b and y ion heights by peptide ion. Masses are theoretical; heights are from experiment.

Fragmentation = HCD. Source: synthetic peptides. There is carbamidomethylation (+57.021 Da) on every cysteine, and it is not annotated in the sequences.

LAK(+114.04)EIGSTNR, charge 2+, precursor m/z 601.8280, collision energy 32
175.119 40 y1
185.128 70 b2
289.162 30 y2
390.210 60 y3
427.266 360 b3
477.242 120 y4
509.767 490 y8 2+
534.263 849 y5
545.286 230 y9 2+
556.309 140 b4
647.347 719 y6
669.393 70 b5
726.414 10 b6
776.390 999 y7
813.446 10 b7
1018.528 280 y8
1089.565 100 y9

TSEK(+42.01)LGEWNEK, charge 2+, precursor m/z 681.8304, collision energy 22
147.113 60 y1
189.087 70 b2
276.155 50 y2
318.130 40 b3
390.198 120 y3
488.235 330 b4
523.269 50 y8 2+
576.278 200 y4
587.791 350 y9 2+
601.319 350 b5
631.307 100 y10 2+
658.341 50 b6
705.320 100 y5
762.342 999 y6
787.383 90 b7
875.426 500 y7
973.463 50 b8
1045.531 210 y8
1087.505 30 b9
1174.574 110 y9
1216.548 60 b10

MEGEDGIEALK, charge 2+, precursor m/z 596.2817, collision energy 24
147.113 60 y1
260.197 40 y2
261.090 559 b2
318.112 60 b3
331.234 50 y3
447.154 60 b4
460.277 70 y4
466.240 10 y9 2+
530.761 50 y10 2+
562.181 40 b5
573.361 10 y5
630.382 130 y6
732.287 10 b7
745.409 180 y7
874.452 60 y8
931.473 999 y9
932.367 10 b9
1045.451 10 b10
1060.516 250 y10

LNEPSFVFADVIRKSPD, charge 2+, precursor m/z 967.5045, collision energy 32
228.134 579 b2
231.098 400 y2
318.130 100 y3
357.177 260 b3
446.225 70 y4
602.326 170 y5
688.330 60 b6
697.377 50 y12 2+
715.410 120 y6
740.893 40 y13 2+
787.398 110 b7
789.420 679 y14 2+
814.478 250 y7
852.459 160 b15 2+
853.941 100 y15 2+
910.963 40 y16 2+
929.505 230 y8
1000.542 420 y9
1147.611 999 y10
1246.679 390 y11
1393.747 130 y12
1480.779 180 y13
1577.832 420 y14
1616.880 70 b14
1703.911 50 b15